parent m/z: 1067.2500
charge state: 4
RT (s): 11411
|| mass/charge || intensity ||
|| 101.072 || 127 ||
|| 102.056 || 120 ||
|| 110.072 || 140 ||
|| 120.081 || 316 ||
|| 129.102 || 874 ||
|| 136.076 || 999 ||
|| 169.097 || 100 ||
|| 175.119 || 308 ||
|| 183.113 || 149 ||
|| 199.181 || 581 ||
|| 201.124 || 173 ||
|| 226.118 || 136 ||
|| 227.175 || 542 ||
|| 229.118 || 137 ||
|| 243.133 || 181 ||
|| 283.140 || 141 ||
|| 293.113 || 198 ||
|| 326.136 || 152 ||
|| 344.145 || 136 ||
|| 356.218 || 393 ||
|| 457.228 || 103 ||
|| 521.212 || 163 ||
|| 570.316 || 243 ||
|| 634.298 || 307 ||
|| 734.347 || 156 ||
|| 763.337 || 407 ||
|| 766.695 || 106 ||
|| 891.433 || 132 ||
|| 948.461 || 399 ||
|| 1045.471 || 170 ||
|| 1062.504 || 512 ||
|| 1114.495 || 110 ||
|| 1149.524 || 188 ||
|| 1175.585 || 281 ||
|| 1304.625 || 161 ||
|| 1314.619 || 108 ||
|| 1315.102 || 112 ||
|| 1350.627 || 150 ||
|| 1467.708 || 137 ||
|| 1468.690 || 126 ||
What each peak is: 102.056: imm. E, 120.081: imm. F, 136.076: imm. Y, 175.119: y1, 199.181: a2, 201.124: internal EV-CO, 227.175: b2, 229.118: internal EV, 243.133: internal LE, 293.113: internal YE, 326.136: internal EVD-H2O, 344.145: internal EVD, 356.218: b3, 457.228: internal LEVD, 521.212: y4, 570.316: b5, 634.298: y5, 734.347: y12^2, 763.337: y6, 891.433: y7, 948.461: y8, 1045.471: y9-NH3, 1062.504: y9, 1175.585: y10, 1304.625: y11, 1315.102: b23^2, 1350.627: b24^2, 1467.708: y12
Match: LLEVDLKN(+0.98)GYGFVEFEDSRDADDAVYELNGKELC(+57.02)GER [high, 90%]
Calculated monoisotopic mass: 4264.9747 Da | Mass error: -0.9 ppm | Matched intensity: 77% | Backbone bonds with an ion: 15 of 36 | Order not fixed by the main ion series: V4-D5, L6-D23, C34-E36

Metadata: The sample comes from Homo sapiens. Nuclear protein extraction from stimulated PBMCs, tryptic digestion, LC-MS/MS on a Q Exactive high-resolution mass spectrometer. Experimental condition: material: peripheral blood mononuclear cells; treatment: inflammatory stimulation; extract: nuclear proteins; method: Q Exactive LC-MS/MS. The enzyme used for digestion was trypsin. Fragmentation mode: HCD.